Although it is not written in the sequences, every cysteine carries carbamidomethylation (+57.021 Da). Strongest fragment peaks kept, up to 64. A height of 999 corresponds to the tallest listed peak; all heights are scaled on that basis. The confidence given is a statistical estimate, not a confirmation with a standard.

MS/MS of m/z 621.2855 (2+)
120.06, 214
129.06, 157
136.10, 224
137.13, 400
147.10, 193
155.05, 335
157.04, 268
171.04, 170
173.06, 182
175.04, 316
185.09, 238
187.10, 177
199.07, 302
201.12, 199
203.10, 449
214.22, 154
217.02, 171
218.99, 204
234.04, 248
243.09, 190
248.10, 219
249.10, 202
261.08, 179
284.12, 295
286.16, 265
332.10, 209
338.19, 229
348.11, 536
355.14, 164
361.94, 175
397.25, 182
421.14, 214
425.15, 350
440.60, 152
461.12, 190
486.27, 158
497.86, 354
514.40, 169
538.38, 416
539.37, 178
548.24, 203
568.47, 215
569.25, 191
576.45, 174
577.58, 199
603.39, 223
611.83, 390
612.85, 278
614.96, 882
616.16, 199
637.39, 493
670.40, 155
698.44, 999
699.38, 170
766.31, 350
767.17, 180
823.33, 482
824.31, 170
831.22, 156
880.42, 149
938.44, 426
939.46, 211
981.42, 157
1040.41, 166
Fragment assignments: 338.19 -> y2+, 425.15 -> y3+, 538.38 -> y4+, 637.39 -> y5+, 766.31 -> y6+, 823.33 -> y7+, 938.44 -> y8+, 203.10 -> b2+, 157.04 -> y1-H2O+, 185.09 -> b2-H2O+, 286.16 -> b3-H2O+, 175.04 -> a2+ or y1+, 136.10 -> imm. Y, 539.37 -> y4+ M+1, 767.17 -> y6+ M+1, 824.31 -> y7+ M+1, 939.46 -> y8+ M+1
Peptide: SDTDGEVISYR
Estimated probability: 99%
Theoretical neutral mass: 1240.5572 Da; Share of listed intensity explained: 31%; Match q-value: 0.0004; Protein match: Non-structural maintenance of chromosome element 3 (NSE3, Q05541); Location: 247-257; Protein's organism: Saccharomyces cerevisiae; Observed mass: 1240.556 Da

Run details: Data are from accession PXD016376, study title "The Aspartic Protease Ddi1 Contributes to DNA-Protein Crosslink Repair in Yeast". The sample comes from Saccharomyces cerevisiae. Sample conditions: material: chromatin fraction. Peptides were produced with trypsin as the protease. Data were collected with HCD fragmentation on Orbitrap Fusion. Low-resolution MS/MS; allow 0.5 m/z on fragment masses.